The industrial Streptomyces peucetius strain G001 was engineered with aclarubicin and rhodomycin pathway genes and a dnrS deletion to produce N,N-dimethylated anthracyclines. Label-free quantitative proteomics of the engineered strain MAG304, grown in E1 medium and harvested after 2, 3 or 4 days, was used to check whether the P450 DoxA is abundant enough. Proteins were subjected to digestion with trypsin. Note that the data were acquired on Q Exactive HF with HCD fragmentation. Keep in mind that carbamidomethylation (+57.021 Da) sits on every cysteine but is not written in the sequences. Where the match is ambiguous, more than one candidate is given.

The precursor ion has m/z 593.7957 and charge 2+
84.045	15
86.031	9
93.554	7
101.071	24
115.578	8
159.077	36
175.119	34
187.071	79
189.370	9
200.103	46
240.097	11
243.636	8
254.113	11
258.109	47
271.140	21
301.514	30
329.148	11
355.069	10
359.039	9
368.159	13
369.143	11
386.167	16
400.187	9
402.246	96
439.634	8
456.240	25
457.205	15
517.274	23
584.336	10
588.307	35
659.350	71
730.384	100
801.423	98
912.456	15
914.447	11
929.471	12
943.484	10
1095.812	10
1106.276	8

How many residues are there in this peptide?
Length: 13 residues.

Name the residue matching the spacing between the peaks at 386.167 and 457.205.
Taking the difference yields 71.038, in agreement with alanine (A), residue mass 71.037.

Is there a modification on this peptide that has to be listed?
No, there is none to report.

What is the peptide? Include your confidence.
{"DAAQAAAADGAVR": "99%"}

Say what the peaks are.
84.045: imm Q-NH3; 101.071: imm Q; 159.077: a2; 175.119: y1; 187.071: b2; 200.103: int. AQ; 240.097: b3-H2O; 258.109: b3; 271.140: int. AAQ; 329.148: int. AAAD; 368.159: b4-H2O; 369.143: b4-NH3; 386.167: b4; 402.246: y4; 456.240: y10-H2O++; 457.205: b5; 517.274: y5; 588.307: y6; 659.350: y7; 730.384: y8; 801.423: y9; 912.456: y10-NH3